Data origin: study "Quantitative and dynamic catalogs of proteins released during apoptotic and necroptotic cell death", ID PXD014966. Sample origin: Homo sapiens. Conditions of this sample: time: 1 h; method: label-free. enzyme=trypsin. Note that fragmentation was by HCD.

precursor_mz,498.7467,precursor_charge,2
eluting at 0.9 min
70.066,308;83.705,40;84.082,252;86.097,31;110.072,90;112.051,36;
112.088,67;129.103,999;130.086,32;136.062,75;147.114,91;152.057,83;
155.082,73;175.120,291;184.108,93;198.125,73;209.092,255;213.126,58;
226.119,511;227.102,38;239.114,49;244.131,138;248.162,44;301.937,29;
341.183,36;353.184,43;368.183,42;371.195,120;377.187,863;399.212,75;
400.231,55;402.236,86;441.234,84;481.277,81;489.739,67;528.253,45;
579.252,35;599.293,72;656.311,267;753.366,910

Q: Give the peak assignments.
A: 70.066 = imm(P) | 84.082 = imm(K-NH3) | 110.072 = imm(H) | 112.088 = imm(R-NH3) | 155.082 = int. PG | 175.120 = y1 | 226.119 = b2-H2O | 227.102 = b2-NH3 | 244.131 = b2 | 341.183 = b3 | 368.183 = y7-H2O++ | 377.187 = y7++ | 399.212 = y3 | 441.234 = y8++ | 489.739 = precursor-H2O++ | 528.253 = y4 | 579.252 = int. PGAESH | 599.293 = y5 | 656.311 = y6 | 753.366 = y7

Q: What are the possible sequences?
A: DKPGAESHR [99%]

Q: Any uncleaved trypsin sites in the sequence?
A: Zero.